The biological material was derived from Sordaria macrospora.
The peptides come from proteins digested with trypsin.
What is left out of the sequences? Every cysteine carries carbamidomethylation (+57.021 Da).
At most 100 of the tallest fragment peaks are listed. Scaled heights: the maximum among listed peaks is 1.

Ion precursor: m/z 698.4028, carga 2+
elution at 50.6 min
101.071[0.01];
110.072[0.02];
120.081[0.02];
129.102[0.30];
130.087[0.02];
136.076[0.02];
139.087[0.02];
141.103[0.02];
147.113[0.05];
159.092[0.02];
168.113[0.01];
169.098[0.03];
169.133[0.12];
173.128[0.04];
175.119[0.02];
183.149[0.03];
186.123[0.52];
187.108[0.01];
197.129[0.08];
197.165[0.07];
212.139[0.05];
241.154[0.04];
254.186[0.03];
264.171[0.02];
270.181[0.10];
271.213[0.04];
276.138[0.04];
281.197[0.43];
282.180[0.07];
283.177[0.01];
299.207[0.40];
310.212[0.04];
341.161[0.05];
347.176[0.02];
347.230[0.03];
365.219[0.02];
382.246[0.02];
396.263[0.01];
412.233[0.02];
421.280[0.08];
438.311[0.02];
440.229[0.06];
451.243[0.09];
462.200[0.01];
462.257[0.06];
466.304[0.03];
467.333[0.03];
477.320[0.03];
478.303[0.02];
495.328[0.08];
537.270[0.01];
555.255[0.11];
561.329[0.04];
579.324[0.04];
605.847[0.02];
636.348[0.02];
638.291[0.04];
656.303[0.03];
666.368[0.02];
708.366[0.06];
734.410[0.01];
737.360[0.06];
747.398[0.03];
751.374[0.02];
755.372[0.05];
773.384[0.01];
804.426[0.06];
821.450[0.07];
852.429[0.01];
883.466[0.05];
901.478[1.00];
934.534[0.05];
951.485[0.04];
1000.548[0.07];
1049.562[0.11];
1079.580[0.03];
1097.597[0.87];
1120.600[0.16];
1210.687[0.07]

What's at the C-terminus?
Lysine, symbol K.

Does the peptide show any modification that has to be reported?
Nope.

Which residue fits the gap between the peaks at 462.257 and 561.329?
Spacing 99.072 -> valine (V), residue mass 99.068.

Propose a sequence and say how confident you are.
* GKLPVPGWVDTVK (secure)

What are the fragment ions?
129.102,y1-H2O
130.087,y1-NH3
147.113,y1
159.092,Imm-W
168.113,b2-H2O
169.098,b2-NH3
169.133,internal PV-CO
186.123,b2
197.129,internal PV
271.213,a3
281.197,b3-H2O
282.180,b3-NH3
299.207,b3
310.212,internal LPV
341.161,internal PGW
347.230,y3
396.263,b4
438.311,internal KLPV
440.229,internal VPGW
451.243,y8++
462.257,y4
467.333,a5
477.320,b5-H2O
478.303,b5-NH3
495.328,b5
555.255,internal PGWVD
561.329,y5
605.847,y11++
636.348,internal PVPGWV
656.303,internal PGWVDT
747.398,y6
804.426,y7
883.466,y8-H2O
901.478,y8
1000.548,y9
1079.580,y10-H2O
1097.597,y10
1210.687,y11

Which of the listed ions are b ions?
b2, b3, b4 and b5.